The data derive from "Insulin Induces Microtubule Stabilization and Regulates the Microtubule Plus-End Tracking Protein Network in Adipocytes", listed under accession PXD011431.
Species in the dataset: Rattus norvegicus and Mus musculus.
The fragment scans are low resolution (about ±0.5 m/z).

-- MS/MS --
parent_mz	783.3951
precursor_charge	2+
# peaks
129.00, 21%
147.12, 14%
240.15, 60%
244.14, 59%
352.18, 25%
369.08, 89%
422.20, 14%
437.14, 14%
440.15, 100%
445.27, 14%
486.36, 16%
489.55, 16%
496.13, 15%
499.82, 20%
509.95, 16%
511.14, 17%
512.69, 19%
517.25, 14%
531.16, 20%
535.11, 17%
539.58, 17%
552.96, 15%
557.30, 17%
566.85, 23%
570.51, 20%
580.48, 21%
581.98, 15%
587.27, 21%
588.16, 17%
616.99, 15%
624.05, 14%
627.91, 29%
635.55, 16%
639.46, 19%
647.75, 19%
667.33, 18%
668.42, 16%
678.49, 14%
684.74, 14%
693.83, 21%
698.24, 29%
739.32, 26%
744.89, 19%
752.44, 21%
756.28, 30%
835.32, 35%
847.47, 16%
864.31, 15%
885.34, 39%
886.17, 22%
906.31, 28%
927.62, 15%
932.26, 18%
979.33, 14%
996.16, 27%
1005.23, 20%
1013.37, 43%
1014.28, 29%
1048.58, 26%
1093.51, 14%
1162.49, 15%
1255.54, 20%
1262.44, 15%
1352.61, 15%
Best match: [-17.0265]-QQEALQEQAALEPK [99%]
Formula: C67H108N18O25; Calculated mass: 1564.7733 Da; Precursor error: +1.5 ppm; Share of listed intensity explained: 43%
What each peak is: {"440.15": "b4", "369.08": "b3", "240.15": "b2", "244.14": "y2", "1013.37": "y9", "885.34": "y8", "756.28": "y7", "1014.28": "y9 iso1", "739.32": "y7-NH3", "352.18": "b3-NH3", "886.17": "y8 iso1", "129.00": "y1-H2O", "535.11": "b5-H2O", "557.30": "y5", "486.36": "y4", "552.96": "b5", "422.20": "b4-H2O", "147.12": "y1"}